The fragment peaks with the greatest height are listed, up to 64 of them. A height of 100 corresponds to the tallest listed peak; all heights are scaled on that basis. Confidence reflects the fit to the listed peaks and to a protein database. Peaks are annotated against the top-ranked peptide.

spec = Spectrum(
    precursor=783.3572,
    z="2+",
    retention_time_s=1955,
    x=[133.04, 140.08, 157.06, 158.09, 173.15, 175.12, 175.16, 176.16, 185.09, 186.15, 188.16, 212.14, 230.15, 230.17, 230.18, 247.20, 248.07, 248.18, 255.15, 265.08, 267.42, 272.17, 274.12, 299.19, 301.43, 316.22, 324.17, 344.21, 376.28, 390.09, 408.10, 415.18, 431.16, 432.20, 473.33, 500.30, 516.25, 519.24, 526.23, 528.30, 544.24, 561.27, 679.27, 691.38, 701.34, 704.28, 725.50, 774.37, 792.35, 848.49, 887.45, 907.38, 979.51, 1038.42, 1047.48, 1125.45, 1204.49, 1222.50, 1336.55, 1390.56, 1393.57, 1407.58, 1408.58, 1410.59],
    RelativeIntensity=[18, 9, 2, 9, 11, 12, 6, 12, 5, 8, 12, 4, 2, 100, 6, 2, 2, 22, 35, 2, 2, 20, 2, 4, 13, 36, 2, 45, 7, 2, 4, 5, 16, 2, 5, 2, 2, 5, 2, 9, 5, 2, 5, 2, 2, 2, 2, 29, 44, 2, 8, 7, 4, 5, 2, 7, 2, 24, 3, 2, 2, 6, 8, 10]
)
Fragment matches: 175.12 y1 +R, 272.17 y2 +P, 432.20 y3 +C[Carbamidomethyl], 519.24 y4 +S, 679.27 y5 +C[Carbamidomethyl], 792.35 y6 +L, 907.38 y7 +D, 1038.42 y8 +M, 1125.45 y9 +S, 1222.50 y10 +P, 344.21 b1 +[TMT6plex]-N, 528.30 b3 +PS, 774.37 b5 +MD, 887.45 b6 +L, 1047.48 b7 +C[Carbamidomethyl], 158.09 y1-NH3, 255.15 y2-NH3, 415.18 y3-NH3, 1204.49 y10-H2O, 316.22 a1, 500.30 a3, 185.09 int PS, 248.07 int C[Carbamidomethyl]S, 274.12 int LC[Carbamidomethyl], 390.09 int C[Carbamidomethyl]SC[Carbamidomethyl]-H2O, 408.10 int C[Carbamidomethyl]SC[Carbamidomethyl], 431.16 int PSMD, 544.24 int PSMDL, 704.28 int PSMDLC[Carbamidomethyl], 133.04 immonium C(cam), 230.17 intact tag
Match: [TMT6plex]-NPSMDLC[Carbamidomethyl]SC[Carbamidomethyl]PR (prob. 99%)
Error: -0.0 ppm | Backbone bonds with an ion: 10 of 10 | Organism: Mus musculus

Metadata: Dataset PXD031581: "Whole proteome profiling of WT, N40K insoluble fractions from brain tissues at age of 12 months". The sample under study is from Mus musculus. Sample details: run type: fraction series; material: hippocampus; time: 12 months of age; extract: RIPA-insoluble fraction (8 M urea, 2% SDS); tmt mix: wild type and N40K transgenic; fraction: 36. The enzyme used for digestion was trypsin. Instrument used: Q Exactive HF. Fragmentation used: HCD.